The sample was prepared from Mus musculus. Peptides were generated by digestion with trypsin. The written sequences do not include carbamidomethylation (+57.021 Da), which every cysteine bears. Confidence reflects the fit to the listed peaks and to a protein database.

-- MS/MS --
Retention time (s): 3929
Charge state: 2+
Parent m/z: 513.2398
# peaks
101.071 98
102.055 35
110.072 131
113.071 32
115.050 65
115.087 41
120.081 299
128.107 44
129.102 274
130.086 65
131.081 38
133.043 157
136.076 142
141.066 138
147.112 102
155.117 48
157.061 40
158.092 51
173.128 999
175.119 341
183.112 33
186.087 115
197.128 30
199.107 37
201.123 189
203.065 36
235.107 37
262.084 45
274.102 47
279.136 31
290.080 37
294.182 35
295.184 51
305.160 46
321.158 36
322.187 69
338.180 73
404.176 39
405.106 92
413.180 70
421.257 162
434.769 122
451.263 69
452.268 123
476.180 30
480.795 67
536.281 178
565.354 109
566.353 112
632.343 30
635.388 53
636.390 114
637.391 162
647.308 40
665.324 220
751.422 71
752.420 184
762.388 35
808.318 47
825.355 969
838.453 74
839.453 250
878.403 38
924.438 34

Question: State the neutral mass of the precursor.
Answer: (m/z − 1.00728) × 2 = 1024.465 Da.

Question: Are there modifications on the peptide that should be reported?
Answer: No reportable modification.

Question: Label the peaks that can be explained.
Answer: 102.055 is Imm-E; 120.081 is Imm-F; 133.043 is Imm-C(cam); 158.092 is y1-NH3; 173.128 is a2; 175.119 is y1; 183.112 is b2-H2O; 201.123 is b2; 262.084 is int(CE-CO); 290.080 is int(CE); 305.160 is y2-NH3; 322.187 is y2; 404.176 is y6-H2O²⁺; 405.106 is int(CED); 413.180 is y6²⁺; 421.257 is y3; 536.281 is y4; 647.308 is y5-H2O; 665.324 is y5; 808.318 is y6-NH3; 825.355 is y6

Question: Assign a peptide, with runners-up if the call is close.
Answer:
1. TVCEDVFR [99%]

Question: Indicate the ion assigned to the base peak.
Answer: At m/z 173.128 the ion is a2, which denotes the first 2 residues (TV), charge 1+, minus CO.

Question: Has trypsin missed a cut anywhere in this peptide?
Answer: Count: 0.

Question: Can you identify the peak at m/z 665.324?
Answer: m/z 665.324 is assigned as y5, that is, the last 5 residues (EDVFR), charge 1+.